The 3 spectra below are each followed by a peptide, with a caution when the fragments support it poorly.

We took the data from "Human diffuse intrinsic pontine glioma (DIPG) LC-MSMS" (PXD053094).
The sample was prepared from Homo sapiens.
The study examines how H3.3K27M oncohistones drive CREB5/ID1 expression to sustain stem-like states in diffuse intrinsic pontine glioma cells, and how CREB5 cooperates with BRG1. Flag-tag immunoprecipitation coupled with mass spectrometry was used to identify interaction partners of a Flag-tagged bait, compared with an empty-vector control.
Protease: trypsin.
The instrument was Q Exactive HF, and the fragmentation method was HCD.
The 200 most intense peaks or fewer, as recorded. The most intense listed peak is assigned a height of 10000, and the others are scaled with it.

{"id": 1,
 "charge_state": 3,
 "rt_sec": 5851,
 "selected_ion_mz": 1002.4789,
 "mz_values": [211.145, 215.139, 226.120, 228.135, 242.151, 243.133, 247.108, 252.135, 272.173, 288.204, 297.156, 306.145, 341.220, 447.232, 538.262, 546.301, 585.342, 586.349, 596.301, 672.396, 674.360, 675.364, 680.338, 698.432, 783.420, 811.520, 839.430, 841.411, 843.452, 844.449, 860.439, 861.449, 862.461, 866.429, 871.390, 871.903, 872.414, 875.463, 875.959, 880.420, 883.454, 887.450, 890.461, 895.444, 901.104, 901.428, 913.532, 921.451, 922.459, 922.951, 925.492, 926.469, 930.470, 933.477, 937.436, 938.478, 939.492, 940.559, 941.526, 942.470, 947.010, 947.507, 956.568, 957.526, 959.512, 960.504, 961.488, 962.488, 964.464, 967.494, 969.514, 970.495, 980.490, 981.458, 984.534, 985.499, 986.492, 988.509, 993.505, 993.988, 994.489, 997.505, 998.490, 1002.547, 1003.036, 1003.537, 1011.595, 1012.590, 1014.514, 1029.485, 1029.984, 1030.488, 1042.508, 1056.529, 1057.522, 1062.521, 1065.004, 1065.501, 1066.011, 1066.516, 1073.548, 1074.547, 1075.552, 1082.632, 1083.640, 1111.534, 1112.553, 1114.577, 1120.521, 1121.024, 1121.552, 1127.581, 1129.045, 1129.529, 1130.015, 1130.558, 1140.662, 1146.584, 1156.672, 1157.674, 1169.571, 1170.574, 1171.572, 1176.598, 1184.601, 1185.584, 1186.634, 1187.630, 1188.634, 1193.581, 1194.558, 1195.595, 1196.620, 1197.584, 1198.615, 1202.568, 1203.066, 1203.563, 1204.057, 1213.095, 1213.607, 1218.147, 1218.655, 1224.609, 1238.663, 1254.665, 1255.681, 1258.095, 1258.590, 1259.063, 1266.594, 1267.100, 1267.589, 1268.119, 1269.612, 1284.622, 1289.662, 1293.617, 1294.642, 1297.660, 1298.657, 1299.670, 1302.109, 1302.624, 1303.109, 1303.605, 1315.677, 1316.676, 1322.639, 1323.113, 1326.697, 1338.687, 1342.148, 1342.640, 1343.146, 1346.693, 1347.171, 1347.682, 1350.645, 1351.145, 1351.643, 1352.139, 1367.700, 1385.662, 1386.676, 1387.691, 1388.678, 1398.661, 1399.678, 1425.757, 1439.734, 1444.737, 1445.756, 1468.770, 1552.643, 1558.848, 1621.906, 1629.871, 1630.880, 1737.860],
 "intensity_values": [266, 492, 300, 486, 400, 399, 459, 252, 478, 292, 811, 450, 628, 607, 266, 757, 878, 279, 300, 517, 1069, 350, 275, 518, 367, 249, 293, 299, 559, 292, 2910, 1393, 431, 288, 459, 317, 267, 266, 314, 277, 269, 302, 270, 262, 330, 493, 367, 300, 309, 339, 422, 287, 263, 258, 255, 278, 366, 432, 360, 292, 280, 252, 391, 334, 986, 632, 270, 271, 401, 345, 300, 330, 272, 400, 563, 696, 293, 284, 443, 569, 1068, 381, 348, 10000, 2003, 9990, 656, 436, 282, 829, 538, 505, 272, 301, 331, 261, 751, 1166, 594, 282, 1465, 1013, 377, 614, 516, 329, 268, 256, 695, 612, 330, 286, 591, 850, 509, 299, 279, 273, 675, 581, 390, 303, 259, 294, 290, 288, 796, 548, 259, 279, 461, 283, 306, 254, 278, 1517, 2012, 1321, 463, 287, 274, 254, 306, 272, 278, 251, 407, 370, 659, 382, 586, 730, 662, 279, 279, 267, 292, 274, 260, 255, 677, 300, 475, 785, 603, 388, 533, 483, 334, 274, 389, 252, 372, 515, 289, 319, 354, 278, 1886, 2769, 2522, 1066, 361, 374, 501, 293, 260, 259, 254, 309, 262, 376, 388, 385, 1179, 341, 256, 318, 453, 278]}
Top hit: GFTPAQFQAALDEYEELNVWQVNASR with a sodium ion in place of a proton (+21.982 Da) (unlocalised)
Reliability: 90%
Other candidates: n/a
Annotation: {"297.156": "internal PAQ", "306.145": "b3", "447.232": "y4", "546.301": "y5", "674.360": "y6", "675.364": "y6 isotope", "860.439": "y7", "861.449": "y7 isotope", "862.461": "y7 2nd isotope", "937.436": "y15++", "942.470": "y8-NH3", "959.512": "y8", "1029.485": "y17++", "1029.984": "y17++ isotope", "1030.488": "y17++ 2nd isotope", "1056.529": "y9-NH3", "1065.004": "y18++", "1065.501": "y18++ isotope", "1066.011": "y18++ 2nd isotope", "1066.516": "y18++ 3rd isotope", "1073.548": "y9", "1074.547": "y9 isotope", "1075.552": "y9 2nd isotope", "1114.577": "b11-H2O", "1120.521": "y19-NH3++", "1121.024": "y19-NH3++ isotope", "1129.045": "y19++", "1186.634": "y10", "1187.630": "y10 isotope", "1188.634": "y10 2nd isotope", "1202.568": "y20++", "1203.066": "y20++ isotope", "1203.563": "y20++ 2nd isotope", "1204.057": "y20++ 3rd isotope", "1258.095": "y21-NH3++", "1258.590": "y21-NH3++ isotope", "1266.594": "y21++", "1267.100": "y21++ isotope", "1293.617": "y22-NH3++", "1297.660": "y11-H2O", "1298.657": "y11-NH3", "1299.670": "y11-NH3 isotope", "1302.109": "y22++", "1315.677": "y11", "1316.676": "y11 isotope", "1350.645": "y23++", "1351.145": "y23++ isotope", "1351.643": "y23++ 2nd isotope", "1352.139": "y23++ 3rd isotope", "1444.737": "y12"}

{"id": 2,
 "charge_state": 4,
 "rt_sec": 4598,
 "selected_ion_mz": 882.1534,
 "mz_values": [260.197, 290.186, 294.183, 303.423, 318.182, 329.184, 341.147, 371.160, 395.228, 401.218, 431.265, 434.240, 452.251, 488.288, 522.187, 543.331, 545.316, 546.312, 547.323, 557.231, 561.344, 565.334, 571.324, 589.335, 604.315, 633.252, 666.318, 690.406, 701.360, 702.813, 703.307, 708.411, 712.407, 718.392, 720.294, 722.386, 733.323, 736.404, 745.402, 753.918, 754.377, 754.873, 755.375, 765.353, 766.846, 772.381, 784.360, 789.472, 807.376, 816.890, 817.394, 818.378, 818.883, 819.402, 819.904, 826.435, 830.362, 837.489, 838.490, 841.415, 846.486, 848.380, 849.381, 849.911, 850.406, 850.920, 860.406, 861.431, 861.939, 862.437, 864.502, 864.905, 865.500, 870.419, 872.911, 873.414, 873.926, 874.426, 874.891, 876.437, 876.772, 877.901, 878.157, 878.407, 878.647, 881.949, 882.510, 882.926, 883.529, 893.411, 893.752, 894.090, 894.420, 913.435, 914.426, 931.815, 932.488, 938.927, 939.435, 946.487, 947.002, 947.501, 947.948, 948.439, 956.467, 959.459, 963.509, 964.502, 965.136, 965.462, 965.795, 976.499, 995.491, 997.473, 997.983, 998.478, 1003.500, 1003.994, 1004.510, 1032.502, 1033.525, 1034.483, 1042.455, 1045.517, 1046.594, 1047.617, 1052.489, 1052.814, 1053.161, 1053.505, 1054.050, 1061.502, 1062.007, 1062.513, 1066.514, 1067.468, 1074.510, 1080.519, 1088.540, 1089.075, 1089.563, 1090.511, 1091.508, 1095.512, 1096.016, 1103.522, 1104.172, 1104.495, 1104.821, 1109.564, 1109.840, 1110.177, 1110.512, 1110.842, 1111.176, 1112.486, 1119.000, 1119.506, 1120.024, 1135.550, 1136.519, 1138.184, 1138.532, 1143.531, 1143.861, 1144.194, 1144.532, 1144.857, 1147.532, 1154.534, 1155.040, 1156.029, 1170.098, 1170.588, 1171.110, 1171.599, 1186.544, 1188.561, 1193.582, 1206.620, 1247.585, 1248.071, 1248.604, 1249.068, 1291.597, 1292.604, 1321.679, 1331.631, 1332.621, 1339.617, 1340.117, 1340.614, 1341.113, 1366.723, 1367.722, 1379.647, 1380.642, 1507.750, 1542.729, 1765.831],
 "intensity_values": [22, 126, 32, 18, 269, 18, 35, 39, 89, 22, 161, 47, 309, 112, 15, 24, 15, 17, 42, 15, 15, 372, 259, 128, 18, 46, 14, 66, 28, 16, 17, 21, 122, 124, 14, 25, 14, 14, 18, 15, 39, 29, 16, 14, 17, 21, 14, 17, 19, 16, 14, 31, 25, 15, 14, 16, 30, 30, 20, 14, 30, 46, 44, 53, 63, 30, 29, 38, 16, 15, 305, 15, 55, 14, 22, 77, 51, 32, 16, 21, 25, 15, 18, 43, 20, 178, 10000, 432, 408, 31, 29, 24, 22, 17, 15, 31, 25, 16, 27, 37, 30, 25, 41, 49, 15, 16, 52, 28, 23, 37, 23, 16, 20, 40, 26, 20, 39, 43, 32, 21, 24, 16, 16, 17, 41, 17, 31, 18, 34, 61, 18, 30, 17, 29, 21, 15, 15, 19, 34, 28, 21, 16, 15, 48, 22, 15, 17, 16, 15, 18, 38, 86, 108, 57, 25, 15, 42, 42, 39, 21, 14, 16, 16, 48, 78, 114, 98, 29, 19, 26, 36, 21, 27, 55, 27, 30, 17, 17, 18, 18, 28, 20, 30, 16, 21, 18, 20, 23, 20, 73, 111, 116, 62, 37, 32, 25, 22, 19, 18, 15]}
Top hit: PTGDFDSKPSWADQVEEEGEDDKC[+71.0371]VTSELLK
Reliability: 90%
Other candidates: n/a
Explained intensity: 13%
Order not shown by the fragments: F5-D6, P9-S10, G19-E20, T26-L29, L30-K31
Annotation: {"260.197": "y2", "371.160": "b4", "546.312": "y9++", "633.252": "b6", "690.406": "y6", "702.813": "b13++", "720.294": "b7", "754.377": "y13++", "754.873": "y13++ isotope", "755.375": "y13++ 2nd isotope", "766.846": "b14++", "789.472": "y7", "807.376": "b15-H2O++", "818.378": "y28++++", "830.362": "b8-H2O", "848.380": "b8", "849.381": "b8 isotope", "874.891": "y15-NH3++", "877.901": "precursor-NH3++++", "878.157": "precursor-NH3++++ isotope", "878.407": "precursor-NH3++++ 2nd isotope", "893.411": "y23+++", "893.752": "y23+++ isotope", "894.090": "y23+++ 2nd isotope", "894.420": "y23+++ 3rd isotope", "938.927": "y16-H2O++", "939.435": "y16-NH3++", "946.487": "y8-NH3", "947.948": "y16++", "963.509": "y8", "965.136": "y25+++", "965.462": "y25+++ isotope", "965.795": "y25+++ 2nd isotope", "997.473": "y17++", "997.983": "y17++ isotope", "998.478": "y17++ 2nd isotope", "1052.489": "y27+++", "1052.814": "y27+++ isotope", "1061.502": "y18++", "1062.007": "y18++ isotope", "1062.513": "y18++ 2nd isotope", "1109.840": "y29+++", "1110.177": "y29+++ isotope", "1110.512": "y29+++ 2nd isotope", "1110.842": "y29+++ 3rd isotope", "1119.000": "y19++", "1119.506": "y19++ isotope", "1143.531": "y30+++", "1143.861": "y30+++ isotope", "1144.194": "y30+++ 2nd isotope", "1144.532": "y30+++ 3rd isotope", "1154.534": "y20++", "1155.040": "y20++ isotope", "1206.620": "y10", "1247.585": "y21++", "1321.679": "y11", "1339.617": "y23++", "1340.117": "y23++ isotope", "1340.614": "y23++ 2nd isotope", "1341.113": "y23++ 3rd isotope", "1507.750": "y13", "1765.831": "y15"}

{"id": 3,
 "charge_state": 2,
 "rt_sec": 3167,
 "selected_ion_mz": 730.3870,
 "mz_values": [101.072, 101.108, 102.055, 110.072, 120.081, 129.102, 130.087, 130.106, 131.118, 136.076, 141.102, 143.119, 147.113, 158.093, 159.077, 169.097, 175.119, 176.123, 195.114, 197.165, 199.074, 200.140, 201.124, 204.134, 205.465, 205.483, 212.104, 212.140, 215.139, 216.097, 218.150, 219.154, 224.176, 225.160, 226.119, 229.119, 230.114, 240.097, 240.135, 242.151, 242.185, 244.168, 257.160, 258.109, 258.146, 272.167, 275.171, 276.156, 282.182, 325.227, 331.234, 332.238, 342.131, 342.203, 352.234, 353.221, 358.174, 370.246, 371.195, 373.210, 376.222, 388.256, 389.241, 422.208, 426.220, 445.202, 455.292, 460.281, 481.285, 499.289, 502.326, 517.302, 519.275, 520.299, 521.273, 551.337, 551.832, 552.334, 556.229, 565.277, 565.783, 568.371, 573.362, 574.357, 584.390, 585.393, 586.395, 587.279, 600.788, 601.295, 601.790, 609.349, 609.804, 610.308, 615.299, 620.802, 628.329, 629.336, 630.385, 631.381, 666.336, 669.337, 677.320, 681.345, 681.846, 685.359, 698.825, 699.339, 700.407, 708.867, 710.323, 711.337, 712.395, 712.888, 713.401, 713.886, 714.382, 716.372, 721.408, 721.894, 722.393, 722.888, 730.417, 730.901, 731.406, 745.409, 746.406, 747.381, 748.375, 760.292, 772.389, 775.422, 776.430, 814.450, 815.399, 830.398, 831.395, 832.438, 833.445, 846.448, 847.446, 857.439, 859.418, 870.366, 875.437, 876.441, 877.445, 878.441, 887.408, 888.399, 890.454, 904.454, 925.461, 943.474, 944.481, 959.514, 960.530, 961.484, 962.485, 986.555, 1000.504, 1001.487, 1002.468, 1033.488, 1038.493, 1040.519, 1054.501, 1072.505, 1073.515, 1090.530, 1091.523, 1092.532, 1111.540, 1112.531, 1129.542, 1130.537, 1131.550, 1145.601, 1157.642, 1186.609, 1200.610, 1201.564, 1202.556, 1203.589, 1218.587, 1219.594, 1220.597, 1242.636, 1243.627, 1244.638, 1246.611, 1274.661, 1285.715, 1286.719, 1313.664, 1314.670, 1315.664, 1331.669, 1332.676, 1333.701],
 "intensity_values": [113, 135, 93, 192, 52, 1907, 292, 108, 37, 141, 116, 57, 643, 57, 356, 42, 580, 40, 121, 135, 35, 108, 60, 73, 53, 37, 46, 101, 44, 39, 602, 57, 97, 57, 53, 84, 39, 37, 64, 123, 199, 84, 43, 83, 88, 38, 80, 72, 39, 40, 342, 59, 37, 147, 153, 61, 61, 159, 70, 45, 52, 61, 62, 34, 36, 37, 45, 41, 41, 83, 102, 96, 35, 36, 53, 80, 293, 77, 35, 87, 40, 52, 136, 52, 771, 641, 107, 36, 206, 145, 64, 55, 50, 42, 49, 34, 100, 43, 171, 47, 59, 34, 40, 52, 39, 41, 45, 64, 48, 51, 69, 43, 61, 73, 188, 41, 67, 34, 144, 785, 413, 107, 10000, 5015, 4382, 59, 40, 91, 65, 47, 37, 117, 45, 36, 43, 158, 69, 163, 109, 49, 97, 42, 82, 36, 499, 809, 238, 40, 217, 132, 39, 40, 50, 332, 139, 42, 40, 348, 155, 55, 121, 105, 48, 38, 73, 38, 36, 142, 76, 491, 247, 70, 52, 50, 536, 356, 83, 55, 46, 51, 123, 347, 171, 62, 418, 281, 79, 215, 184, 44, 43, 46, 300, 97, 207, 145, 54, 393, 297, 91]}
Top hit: KLQEESDLE[+57.0215]LAK
Reliability: 60%
Other candidates: KLQEESD[+57.0215]LELAK (prob. 10%); other (prob. 30%)
Annotation, assuming the first: {"101.072": "imm. Q", "101.108": "a1", "102.055": "imm. E", "129.102": "y1-H2O", "130.087": "y1-NH3", "130.106": "y1-H2O isotope", "147.113": "y1", "200.140": "y2-H2O", "201.124": "y2-NH3", "218.150": "y2", "219.154": "y2 isotope", "224.176": "b2-H2O", "225.160": "b2-NH3", "242.185": "b2", "331.234": "y3", "332.238": "y3 isotope", "352.234": "b3-H2O", "353.221": "b3-NH3", "370.246": "b3", "371.195": "internal LQE", "373.210": "y6++", "481.285": "b4-H2O", "499.289": "b4", "517.302": "y4", "565.277": "b9++", "565.783": "b9++ isotope", "600.788": "y10-H2O++", "601.295": "y10-H2O++ isotope", "609.804": "y10++", "610.308": "y10++ isotope", "628.329": "b5", "629.336": "b5 isotope", "630.385": "y5", "666.336": "y11++", "745.409": "y6", "746.406": "y6 isotope", "830.398": "b7", "831.395": "b7 isotope", "832.438": "y7", "833.445": "y7 isotope", "925.461": "b8-H2O", "943.474": "b8", "944.481": "b8 isotope", "961.484": "y8", "962.485": "y8 isotope", "1072.505": "y9-H2O", "1073.515": "y9-H2O isotope", "1090.530": "y9", "1111.540": "b9-H2O", "1129.542": "b9", "1130.537": "b9 isotope", "1131.550": "b9 2nd isotope", "1201.564": "y10-NH3", "1218.587": "y10", "1219.594": "y10 isotope", "1220.597": "y10 2nd isotope", "1242.636": "b10", "1313.664": "b11", "1314.670": "b11 isotope", "1315.664": "b11 2nd isotope", "1331.669": "y11", "1332.676": "y11 isotope"}